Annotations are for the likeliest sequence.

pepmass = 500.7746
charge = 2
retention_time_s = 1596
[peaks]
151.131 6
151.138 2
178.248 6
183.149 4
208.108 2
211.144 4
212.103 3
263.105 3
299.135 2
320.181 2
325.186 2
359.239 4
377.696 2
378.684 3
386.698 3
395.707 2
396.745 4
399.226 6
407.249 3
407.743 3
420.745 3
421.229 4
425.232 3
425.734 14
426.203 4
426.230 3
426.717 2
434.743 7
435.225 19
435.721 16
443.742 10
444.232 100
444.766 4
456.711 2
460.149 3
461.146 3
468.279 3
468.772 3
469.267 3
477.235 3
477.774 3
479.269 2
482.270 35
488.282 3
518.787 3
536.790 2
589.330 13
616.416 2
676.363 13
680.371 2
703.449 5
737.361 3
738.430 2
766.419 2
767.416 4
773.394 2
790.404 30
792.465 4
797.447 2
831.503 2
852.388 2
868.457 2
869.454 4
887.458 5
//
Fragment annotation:
| m/z | ion |
|---|---|
| 359.239 | y3+ |
| 488.282 | y4+ |
| 589.330 | y5+ |
| 676.363 | y6+ |
| 790.404 | y7+ |
| 395.707 | y7++ |
| 887.458 | y8+ |
| 444.232 | y8++ |
| 211.144 | b2+ |
| 325.186 | b3+ |
| 869.454 | b8+ |
| 435.225 | b8++ |
| 386.698 | y7-H2O++ |
| 435.721 | y8-NH3++ |
| 426.717 | b8-NH3++ |
| 183.149 | a2+ |
| 212.103 | internal PN |
| 299.135 | internal PNS |
Assignment: LPNSTERAI
Estimated probability: 99%
Other contenders: none found
Mods: none
Mass error: -0.3 ppm
Explained intensity: 55%
Precursor neutral mass: 999.535 Da
Residues the ladder does not order: R7-A8

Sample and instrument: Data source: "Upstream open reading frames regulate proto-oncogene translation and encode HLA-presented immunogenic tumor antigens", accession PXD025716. Origin (species): Homo sapiens. Experimental condition: material: CD34-enriched hematopoietic progenitor cells from mobilized blood; clinical group: benign (no hematological malignancy); extract: HLA class I peptides (W6/32 immunoaffinity); method: nano-LC-MS/MS, Orbitrap Fusion Lumos, CID, positive. Proteolytic digestion was not part of the sample preparation. For these spectra the fragmentation method was CID.